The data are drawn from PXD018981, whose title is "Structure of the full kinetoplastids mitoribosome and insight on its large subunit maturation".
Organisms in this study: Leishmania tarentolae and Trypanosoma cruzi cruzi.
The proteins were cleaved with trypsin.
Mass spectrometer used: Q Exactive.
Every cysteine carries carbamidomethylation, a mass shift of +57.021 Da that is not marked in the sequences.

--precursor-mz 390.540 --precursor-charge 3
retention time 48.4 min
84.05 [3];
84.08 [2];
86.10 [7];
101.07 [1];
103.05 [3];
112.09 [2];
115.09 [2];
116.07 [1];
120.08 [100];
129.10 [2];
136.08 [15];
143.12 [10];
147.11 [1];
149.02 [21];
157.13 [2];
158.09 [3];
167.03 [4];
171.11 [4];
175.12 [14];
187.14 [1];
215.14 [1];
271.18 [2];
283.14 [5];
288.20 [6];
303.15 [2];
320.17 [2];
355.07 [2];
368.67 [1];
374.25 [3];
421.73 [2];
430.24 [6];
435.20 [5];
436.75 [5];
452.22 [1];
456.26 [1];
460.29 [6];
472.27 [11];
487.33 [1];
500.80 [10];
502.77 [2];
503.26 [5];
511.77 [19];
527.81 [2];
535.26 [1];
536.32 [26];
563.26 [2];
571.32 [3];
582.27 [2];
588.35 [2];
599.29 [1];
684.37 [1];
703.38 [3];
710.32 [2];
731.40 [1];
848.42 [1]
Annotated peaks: 175.12 -> y1+ +R, 288.20 -> y2+ +L, 460.29 -> y4+ +AT, 588.35 -> y5+ +Q, 703.38 -> y6+ +D, 430.24 -> y7++ +R, 511.77 -> y8++ +Y, 582.27 -> b4+, 710.32 -> b5+ +Q, 158.09 -> y1-NH3+, 271.18 -> y2-NH3+, 571.32 -> y5-NH3+, 421.73 -> y7-NH3++, 502.77 -> y8-H2O++, 503.26 -> y8-NH3++, 283.14 -> a2+, 187.14 -> int. TL-CO, 215.14 -> int. TL, 320.17 -> int. YR, 435.20 -> int. YRD, 563.26 -> int. YRDQ, 84.05 -> Imm-Q-NH3, 86.10 -> Imm-L/I, 101.07 -> Imm-Q, 112.09 -> Imm-R-NH3, 120.08 -> Imm-F, 136.08 -> Imm-Y
Possible identities: {"FYRDQATLR": 0.99}
Modified residues: none
Share of listed intensity explained: 64%
From protein: Uncharacterized protein (LtaPh_2900400, A0A640KKK9)
Location: 240-248
Neutral mass: 1168.598 Da
Residues whose order the peaks leave open: A6-T7
Further peaks fit a co-eluting peptide: VALRDELARK (3+, m/z 390.90): 147.11 -> y1+, 171.11 -> b2+, 374.25 -> y3+, 487.33 -> y4+, 684.37 -> b6+, 731.40 -> y6+